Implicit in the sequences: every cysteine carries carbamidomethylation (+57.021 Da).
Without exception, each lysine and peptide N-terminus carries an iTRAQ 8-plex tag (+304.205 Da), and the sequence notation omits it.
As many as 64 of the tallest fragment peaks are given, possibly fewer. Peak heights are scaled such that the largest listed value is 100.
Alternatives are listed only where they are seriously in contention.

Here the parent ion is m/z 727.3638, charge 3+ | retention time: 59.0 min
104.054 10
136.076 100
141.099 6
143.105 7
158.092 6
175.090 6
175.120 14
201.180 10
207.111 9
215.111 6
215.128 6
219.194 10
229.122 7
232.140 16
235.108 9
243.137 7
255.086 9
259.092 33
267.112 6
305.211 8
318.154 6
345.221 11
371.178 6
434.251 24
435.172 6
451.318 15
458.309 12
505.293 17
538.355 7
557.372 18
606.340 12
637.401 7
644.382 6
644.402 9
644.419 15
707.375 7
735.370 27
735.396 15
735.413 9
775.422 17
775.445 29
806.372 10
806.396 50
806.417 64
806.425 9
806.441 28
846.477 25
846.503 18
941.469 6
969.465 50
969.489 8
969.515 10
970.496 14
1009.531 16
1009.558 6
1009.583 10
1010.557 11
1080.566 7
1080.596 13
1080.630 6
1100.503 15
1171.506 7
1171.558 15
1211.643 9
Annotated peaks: y1 +R 175.120, y2 +G 232.140, y3 +L 345.221, y4 +L 458.309, y5 +V 557.372, y6 +S 644.402, y7 +M 775.445, y8 +A 846.477, y9 +Y 1009.558, y10 +A 1080.596, y11 +M 1211.643, b1 +E 434.251, b2 +A 505.293, b3 +T 606.340, b4 +E 735.370, b5 +A 806.417, b6 +Y 969.489, b7 +M 1100.503, b8 +A 1171.558, y1-NH3 158.092, y2-NH3 215.111, int AY-CO 207.111, int AY 235.108, immonium M 104.054, immonium Y 136.076, cleaved tag 305.211
Plausible peptides: {"EATEAYMAYAMSVLLGR": "secure"}
Modifications: only the fixed ones
Molecular formula: C89[13C]7H154N23[15N]O29S2
Calculated mass: 2179.0960 Da
Error: -12.1 ppm
Explained intensity: 51%
Stretches of unproven order: none

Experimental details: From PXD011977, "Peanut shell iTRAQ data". This sample is of Arachis hypogaea origin. Recorded for this sample: run type: fraction series; material: shell; extract: high-pH reversed-phase peptide fraction; itraq channels: mixed treatment conditions. Protein cleavage by trypsin. These spectra were measured on TripleTOF 5600.